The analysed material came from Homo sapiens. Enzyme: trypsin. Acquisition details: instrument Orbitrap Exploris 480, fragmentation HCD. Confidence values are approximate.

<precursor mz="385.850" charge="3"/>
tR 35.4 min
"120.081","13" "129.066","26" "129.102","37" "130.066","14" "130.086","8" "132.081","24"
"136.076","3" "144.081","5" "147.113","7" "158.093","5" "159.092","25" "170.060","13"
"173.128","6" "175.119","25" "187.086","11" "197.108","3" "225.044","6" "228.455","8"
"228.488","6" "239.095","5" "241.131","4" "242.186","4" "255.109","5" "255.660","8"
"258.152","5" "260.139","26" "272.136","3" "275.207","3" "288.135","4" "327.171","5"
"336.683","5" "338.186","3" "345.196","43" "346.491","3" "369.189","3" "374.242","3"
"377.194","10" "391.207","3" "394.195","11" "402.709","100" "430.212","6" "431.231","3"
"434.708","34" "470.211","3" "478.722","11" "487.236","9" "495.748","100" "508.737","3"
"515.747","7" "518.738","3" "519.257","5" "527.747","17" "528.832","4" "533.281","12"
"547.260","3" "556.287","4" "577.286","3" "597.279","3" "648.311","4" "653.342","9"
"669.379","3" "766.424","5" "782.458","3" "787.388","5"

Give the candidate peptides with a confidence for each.
1) TWDRFQM[Oxidation]R (prob. 0.99)

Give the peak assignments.
y1 at 175.119; y4 at 597.279; y5^2 at 377.194; y6^2 at 434.708; y7^2 at 527.747; b2 at 288.135; y1-NH3 at 158.093; y4-CH4SO at 533.281; y5-CH4SO^2 at 345.196; y6-CH4SO^2 at 402.709; y7-CH4SO^2 at 495.748; y7-H2O^2 at 518.738; a2 at 260.139; DRFQ internal at 547.260; F immonium at 120.081; W immonium at 159.092